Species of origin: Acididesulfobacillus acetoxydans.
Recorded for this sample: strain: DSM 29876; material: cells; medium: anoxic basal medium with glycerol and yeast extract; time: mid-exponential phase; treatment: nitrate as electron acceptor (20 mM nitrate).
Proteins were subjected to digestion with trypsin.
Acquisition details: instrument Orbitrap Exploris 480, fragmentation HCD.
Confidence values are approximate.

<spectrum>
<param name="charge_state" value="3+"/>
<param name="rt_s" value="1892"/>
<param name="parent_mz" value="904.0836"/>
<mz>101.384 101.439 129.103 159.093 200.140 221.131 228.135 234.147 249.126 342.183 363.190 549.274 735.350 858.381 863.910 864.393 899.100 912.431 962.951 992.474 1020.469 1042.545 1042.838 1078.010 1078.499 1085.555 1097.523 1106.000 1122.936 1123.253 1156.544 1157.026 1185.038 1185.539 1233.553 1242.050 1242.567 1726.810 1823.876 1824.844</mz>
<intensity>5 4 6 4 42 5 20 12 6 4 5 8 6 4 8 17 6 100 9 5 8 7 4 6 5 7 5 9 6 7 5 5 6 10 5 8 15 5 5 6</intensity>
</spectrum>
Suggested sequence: NLNGTGDNTPPGGYSSWKEWWESK
Confidence: high, 99%
Mods: none | Calculated monoisotopic mass: 2709.2096 Da | Error: +7.2 ppm | Intensity explained: 73% | Protein match: Uncharacterized protein (DEACI_2097, A0A8S0X1H3) | Position in protein: 6-29 | Precursor neutral mass: 2709.229 Da | Order not shown by the fragments: N1-L2, G6-N8, P11-W17, S23-K24
Peak identities: y2 = 234.15, y3 = 363.19, y4 = 549.27, y5 = 735.35, y6 = 864.39, y7 = 992.47, y14 = 1726.81, y14++ = 863.91, y15 = 1823.88, y15++ = 912.43, y16++ = 962.95, y19++ = 1106.00, y20++ = 1156.54, y21++ = 1185.04, y22++ = 1242.05, b2 = 228.14, b3 = 342.18, y1-H2O = 129.10, y22-NH3++ = 1233.55, a2 = 200.14, imm W = 159.09, y21++ isotope = 1185.54